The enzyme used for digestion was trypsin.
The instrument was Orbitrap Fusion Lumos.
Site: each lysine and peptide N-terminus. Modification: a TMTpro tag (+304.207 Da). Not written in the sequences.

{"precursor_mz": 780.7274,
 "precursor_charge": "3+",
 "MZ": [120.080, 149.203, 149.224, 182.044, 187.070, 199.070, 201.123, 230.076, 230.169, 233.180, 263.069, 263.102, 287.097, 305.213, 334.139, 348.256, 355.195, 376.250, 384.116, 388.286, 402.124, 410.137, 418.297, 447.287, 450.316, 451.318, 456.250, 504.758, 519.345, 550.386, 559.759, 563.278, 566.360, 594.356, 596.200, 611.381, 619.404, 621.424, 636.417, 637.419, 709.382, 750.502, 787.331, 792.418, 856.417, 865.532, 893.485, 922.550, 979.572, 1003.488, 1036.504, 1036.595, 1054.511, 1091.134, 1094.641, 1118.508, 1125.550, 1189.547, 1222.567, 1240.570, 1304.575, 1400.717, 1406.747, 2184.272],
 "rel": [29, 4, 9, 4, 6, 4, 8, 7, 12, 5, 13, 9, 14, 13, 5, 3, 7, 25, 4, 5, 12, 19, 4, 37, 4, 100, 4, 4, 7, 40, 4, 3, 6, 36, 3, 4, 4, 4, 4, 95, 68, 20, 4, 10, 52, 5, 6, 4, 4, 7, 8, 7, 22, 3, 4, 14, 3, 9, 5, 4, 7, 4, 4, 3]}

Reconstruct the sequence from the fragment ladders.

A precursor at m/z 780.7274 with charge 3+ means a neutral mass of 2339.160 Da.

Take water plus a proton (19.018) as the start and read the y series from the C-terminus:
y1 451.318: +432.300 = K(+304.21)
y2 550.386: +99.068 = V
y3 637.419: +87.033 = S
y4 750.502: +113.083 = L/I
y5 865.532: +115.030 = D
y6 922.550: +57.018 = G
y7 979.572: +57.022 = G
y8 1036.595: +57.023 = G
Subtract the last y ion from the whole peptide (MH+): 1303.57 = a gap that this step does not resolve

b ladder, read from the N-terminal end, beginning with a proton (1.007):
b1 376.250: +375.243 = A with the terminal +304.21
b2 447.287: +71.037 = A
b3 594.356: +147.069 = F
b4 709.382: +115.026 = D
b5 856.417: +147.035 = M(+15.99)
b6 1003.488: +147.071 = F
b7 1118.508: +115.020 = D
b8 1189.547: +71.039 = A
b9 1304.575: +115.028 = D

matched_peptide = AAFDM[Oxidation]FDADGGGDISVK; calculated_mass = 2339.160 Da. The mass differences alone cannot distinguish L from I.

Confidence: 99%
Labelled peaks:
120.08	imm F
187.07	internal-DA
201.12	internal-IS
230.08	internal-DGG
263.07	internal-DM[Oxidation]
263.10	internal-FD
287.10	internal-DGGG
305.21	tag ion
334.14	internal-AFD
348.26	a1
376.25	b1
410.14	internal-FDM[Oxidation]
447.29	b2
451.32	y1
550.39	y2
566.36	a3
594.36	b3
619.40	y3-H2O
637.42	y3
709.38	b4
750.50	y4
792.42	b5-CH4SO
856.42	b5
865.53	y5
922.55	y6
979.57	y7
1003.49	b6
1036.60	y8
1054.51	b7-CH4SO
1118.51	b7
1125.55	b8-CH4SO
1189.55	b8
1240.57	b9-CH4SO
1304.58	b9